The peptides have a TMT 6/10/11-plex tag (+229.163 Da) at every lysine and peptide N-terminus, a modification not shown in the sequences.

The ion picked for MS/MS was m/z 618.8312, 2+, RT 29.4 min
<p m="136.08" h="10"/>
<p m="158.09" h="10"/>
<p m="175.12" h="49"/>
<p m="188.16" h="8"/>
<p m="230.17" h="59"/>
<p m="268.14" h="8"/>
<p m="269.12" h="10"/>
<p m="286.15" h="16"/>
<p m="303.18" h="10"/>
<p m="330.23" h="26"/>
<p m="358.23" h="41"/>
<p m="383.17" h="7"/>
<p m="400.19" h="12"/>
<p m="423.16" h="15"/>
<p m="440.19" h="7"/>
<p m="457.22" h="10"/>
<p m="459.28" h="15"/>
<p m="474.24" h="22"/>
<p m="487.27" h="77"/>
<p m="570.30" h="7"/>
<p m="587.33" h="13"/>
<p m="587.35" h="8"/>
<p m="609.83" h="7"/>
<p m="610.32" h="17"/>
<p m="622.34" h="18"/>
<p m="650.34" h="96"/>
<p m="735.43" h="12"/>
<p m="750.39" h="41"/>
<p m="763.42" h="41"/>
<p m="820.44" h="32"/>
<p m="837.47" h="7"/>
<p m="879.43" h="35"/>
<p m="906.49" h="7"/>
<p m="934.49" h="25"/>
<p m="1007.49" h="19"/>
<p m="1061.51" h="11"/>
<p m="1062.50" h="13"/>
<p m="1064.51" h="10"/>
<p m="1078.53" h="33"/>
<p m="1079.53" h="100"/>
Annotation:
175.12 y1 +R
303.18 y2 +Q
474.24 y4 +GN
587.33 y5 +I
750.39 y6 +Y
879.43 y7 +E
358.23 b1 +Q
487.27 b2 +E
650.34 b3 +Y
763.42 b4 +I
820.44 b5 +G
934.49 b6 +N
158.09 y1-NH3
286.15 y2-NH3
400.19 y3-NH3
457.22 y4-NH3
570.30 y5-NH3
330.23 a1
459.28 a2
622.34 a3
735.43 a4
906.49 a6
609.83 precursor-H2O++
610.32 precursor-NH3++
136.08 immonium Y
230.17 tag ion
Possible identities:
  QEYIGNQR (confidence 0.99)
Mods: only the fixed ones; Elemental formula: C50[13C]4H86N15[15N]O17; Theoretical neutral mass: 1235.6461 Da; Precursor error: +1.4 ppm; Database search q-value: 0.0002; Precursor neutral mass: 1235.648 Da

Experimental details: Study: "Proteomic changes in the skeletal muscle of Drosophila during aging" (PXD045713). Taxon: Drosophila melanogaster. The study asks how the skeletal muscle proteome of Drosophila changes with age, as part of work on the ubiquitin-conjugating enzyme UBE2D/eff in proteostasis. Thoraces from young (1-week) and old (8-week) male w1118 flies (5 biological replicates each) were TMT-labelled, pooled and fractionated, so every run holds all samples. Sample details: run type: fraction series; strain: w1118; material: thorax (skeletal muscle), male; mixed conditions: age 1 week and 8 weeks; fraction: 9. Digest: trypsin. MS2 spectra: HCD, acquired on Orbitrap Fusion.